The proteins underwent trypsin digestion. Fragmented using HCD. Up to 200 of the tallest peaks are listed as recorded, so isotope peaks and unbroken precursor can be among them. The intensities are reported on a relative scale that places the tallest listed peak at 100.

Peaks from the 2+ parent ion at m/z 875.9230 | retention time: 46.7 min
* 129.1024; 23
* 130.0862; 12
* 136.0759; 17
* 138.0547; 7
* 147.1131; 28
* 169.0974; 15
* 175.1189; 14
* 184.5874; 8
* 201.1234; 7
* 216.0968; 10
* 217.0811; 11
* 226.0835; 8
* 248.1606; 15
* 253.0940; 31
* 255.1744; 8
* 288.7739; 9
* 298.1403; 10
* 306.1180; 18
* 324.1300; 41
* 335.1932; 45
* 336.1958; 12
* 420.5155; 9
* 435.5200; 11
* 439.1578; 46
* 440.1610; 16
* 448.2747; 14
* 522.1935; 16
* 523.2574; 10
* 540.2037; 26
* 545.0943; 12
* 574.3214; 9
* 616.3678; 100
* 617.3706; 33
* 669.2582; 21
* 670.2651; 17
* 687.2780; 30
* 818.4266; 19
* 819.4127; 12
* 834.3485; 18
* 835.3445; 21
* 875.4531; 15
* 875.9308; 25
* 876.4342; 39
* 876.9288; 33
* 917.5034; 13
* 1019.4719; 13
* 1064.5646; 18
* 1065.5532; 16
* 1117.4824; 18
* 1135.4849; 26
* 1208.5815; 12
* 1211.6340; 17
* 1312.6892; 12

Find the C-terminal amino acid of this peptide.
Lysine, i.e. K.

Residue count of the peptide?
16 residues.

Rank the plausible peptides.
DAHDTFFVSDPAISTK, 99%

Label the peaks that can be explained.
y(1) +K at 147.1131, y(2) +T at 248.1606, y(3) +S at 335.1932, y(4) +I at 448.2747, y(6) +PA at 616.3678, y(8) +SD at 818.4266, y(9) +V at 917.5034, y(10) +F at 1064.5646, y(11) +F at 1211.6340, y(12) +T at 1312.6892, b(3) +DAH at 324.1300, b(4) +D at 439.1578, b(5) +T at 540.2037, b(6) +F at 687.2780, b(7) +F at 834.3485, b(10) +VSD at 1135.4849, y(1)-H2O at 129.1024, y(1)-NH3 at 130.0862, b(3)-H2O at 306.1180, b(5)-H2O at 522.1935, b(6)-H2O at 669.2582, int PA at 169.0974, int IS at 201.1234, int DT at 217.0811, int HD at 253.0940, y(3) iso1 at 336.1958, b(4) iso1 at 440.1610, y(6) iso1 at 617.3706, b(6)-H2O iso1 at 670.2651

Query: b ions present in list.
b3, b4, b5, b6, b7 and b10.

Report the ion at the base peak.
The annotation at m/z 616.3678 is y(6), which stands for the last 6 residues (PAISTK), charge 1+.

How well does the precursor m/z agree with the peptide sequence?
The m/z calculates to 875.9178, so the error is +6.0 ppm.